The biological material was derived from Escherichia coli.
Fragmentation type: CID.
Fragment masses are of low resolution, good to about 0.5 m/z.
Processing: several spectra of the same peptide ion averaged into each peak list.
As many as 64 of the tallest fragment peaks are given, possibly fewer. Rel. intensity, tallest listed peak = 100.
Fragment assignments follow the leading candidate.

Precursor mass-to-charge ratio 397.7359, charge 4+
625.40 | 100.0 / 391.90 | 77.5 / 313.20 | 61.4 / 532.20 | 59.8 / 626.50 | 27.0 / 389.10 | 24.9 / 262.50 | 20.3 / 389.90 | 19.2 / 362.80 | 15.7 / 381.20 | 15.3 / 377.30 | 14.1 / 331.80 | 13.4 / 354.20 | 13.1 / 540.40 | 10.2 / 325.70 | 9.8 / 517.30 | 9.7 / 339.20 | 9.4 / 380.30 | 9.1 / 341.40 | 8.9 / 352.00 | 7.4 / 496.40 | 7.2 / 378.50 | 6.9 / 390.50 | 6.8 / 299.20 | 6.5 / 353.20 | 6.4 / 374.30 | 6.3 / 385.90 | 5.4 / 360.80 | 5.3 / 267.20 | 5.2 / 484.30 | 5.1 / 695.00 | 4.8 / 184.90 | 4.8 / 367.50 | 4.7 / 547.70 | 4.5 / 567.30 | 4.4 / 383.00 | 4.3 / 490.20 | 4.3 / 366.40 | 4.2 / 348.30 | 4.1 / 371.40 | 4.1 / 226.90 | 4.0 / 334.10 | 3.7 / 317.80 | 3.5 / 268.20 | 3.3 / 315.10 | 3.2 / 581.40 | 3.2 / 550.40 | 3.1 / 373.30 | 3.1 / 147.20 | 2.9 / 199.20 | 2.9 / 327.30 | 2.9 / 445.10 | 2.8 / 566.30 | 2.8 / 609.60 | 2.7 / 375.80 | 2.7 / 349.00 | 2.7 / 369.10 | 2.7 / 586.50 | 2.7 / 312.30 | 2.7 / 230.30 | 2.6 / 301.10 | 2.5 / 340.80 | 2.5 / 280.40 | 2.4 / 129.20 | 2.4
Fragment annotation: y1 (147.20), y7 (625.40), y7(2+) (313.20), y12(2+) (532.20), b7(2+) (362.80), y7 iso1 (626.50)
Matches:
  AKPVEKAAPAPAAAAPK [firm, 99%]
Molecular formula: C72H122N20O20 | Calculated monoisotopic mass: 1586.9144 Da | Bond coverage: 4 of 16 | Protein: PTS system mannose-specific EIIAB component (manX, P69797) | Order taken from the database: A1-E5, K6-A7, A8-A10, P11-P16